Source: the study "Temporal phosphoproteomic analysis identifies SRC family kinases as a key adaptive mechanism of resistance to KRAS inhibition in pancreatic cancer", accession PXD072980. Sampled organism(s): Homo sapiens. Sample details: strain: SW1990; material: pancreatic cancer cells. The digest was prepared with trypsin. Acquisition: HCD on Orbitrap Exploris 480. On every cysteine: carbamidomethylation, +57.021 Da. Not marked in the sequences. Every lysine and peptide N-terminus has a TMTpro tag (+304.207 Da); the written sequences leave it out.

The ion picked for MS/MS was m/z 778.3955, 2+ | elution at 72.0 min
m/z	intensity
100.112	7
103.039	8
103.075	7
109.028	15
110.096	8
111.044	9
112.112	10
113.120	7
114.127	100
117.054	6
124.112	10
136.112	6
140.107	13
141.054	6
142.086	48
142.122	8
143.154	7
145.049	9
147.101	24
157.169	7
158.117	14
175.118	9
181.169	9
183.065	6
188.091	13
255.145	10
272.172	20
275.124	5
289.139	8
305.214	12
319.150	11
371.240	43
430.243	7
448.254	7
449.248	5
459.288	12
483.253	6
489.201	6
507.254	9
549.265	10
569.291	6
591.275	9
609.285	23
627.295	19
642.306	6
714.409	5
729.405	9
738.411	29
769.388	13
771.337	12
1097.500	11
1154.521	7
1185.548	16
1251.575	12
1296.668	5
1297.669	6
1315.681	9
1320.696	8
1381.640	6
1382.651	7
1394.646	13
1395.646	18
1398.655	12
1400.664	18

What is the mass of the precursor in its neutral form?
1554.776 Da; that is (m/z − 1.00728) times 2.

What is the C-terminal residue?
It is arginine (R).

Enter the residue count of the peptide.
Peptide length = 11 residues.

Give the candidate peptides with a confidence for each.
PGPGTLY(ph)DVPR (confidence 0.99)

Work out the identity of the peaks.
175.12 y(1), 255.15 y(2)-NH3, 272.17 y(2), 305.21 whole tag, 371.24 y(3), 459.29 b(2), 714.41 b(5), 729.41 precursor-H3PO4++, 769.39 precursor-H2O++, 1097.50 y(9), 1154.52 y(10), 1185.55 b(8)

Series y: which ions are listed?
y1, y2, y3, y9 and y10.